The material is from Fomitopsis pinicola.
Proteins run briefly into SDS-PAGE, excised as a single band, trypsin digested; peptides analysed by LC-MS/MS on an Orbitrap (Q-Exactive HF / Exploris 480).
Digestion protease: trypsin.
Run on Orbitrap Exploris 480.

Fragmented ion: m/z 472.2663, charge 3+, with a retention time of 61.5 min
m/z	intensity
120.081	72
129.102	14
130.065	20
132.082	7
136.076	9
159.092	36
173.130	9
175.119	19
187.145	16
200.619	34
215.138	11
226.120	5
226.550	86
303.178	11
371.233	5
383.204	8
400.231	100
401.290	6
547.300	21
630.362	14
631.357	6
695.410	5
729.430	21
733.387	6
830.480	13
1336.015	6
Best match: IKELPTWFPGAR, probability 99%
Chemical formula: C68H103N17O16 | Mass error: +0.1 ppm | Share of listed intensity explained: 56% | Bond coverage: 5 of 11 | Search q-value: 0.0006 | Source protein: Uncharacterized protein (FOMPIDRAFT_1156848, S8FTQ8) | Protein positions: 79-90 | Measured neutral mass: 1413.777 Da
Ions assigned: {"400.231": "y4", "120.081": "immonium F", "159.092": "immonium W", "200.619": "y4(2+)", "547.300": "y5", "175.119": "y1", "303.178": "y3", "383.204": "y4-NH3", "226.120": "internal PGA", "371.233": "b3"}
Further peaks fit a co-eluting peptide: LTVNDLIR/2 at m/z 472.28, with b2 215.138, y3 401.290, y5 630.362, y6 729.430, y7 830.480